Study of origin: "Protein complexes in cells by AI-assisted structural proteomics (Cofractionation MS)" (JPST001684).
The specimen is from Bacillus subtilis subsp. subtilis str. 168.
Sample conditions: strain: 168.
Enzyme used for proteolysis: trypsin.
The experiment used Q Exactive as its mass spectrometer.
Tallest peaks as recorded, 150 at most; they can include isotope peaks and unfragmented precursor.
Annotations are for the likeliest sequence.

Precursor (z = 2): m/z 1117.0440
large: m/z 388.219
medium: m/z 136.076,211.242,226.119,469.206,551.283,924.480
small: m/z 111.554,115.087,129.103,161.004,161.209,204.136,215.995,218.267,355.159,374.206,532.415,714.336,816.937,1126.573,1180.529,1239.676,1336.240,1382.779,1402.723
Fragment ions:
m/z 204.136: y2
m/z 388.219: y4
m/z 551.283: y5
m/z 714.336: y6
m/z 924.480: y8
m/z 1126.573: y10
m/z 1239.676: y11
m/z 1402.723: y12
m/z 226.119: b2
m/z 355.159: b3
m/z 469.206: b4
m/z 129.103: y1-H2O
m/z 374.206: internal PIY
m/z 136.076: Imm-Y
Top hit: PQENNTFYITTPIYYPSGK (99%)
Calculated monoisotopic mass: 2232.0739 Da
Precursor mass error: -0.2 ppm
Intensity explained: 73%
Cleavages seen: 11 of 18
From protein: Methionine--tRNA ligase (metG, P37465)
Location: 2-20
Species: Bacillus subtilis
Observed mass: 2232.073 Da